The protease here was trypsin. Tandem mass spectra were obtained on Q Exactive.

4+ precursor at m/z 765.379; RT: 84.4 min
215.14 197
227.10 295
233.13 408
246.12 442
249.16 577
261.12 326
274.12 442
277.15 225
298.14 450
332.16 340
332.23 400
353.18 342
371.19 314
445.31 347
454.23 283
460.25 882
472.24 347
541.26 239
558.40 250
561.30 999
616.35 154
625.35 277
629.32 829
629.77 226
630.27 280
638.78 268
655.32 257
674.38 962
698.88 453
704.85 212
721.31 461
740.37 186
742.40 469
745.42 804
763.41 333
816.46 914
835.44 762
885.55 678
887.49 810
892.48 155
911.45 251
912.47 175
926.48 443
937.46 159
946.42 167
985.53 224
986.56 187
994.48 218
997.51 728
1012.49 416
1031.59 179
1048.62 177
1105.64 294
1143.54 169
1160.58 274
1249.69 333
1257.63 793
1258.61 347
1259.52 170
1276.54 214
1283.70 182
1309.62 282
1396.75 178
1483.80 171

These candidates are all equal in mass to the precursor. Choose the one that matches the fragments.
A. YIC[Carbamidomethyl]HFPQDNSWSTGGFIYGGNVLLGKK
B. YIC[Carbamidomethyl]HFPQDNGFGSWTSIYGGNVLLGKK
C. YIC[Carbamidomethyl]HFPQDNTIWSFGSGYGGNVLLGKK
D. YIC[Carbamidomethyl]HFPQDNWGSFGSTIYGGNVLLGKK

Option C.

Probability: 0.99
Fragment matches:
332.23,y3
445.31,y4
558.40,y5
885.55,y9
1048.62,y10
1105.64,y11
1249.69,y13
625.35,y13²⁺
1396.75,y14
698.88,y14²⁺
1483.80,y15
742.40,y15²⁺
835.44,y16²⁺
277.15,b2
721.31,b5
946.42,b7
1276.54,b10
638.78,b10²⁺
1031.59,y10-NH3
616.35,y13-H2O²⁺
1259.52,b10-NH3
629.77,b10-H2O²⁺
630.27,b10-NH3²⁺
249.16,a2
Another precursor seems to contribute: EIQTPEGGVTPEAVAAALTPSTR (3+), giving b3 371.19, y4 460.25, b4 472.24, y5 561.30, y6 674.38, y7 745.42, y8 816.46, y9 887.49, b9 911.45, y10 986.56, b10 1012.49, y13 1283.70, b13 1309.62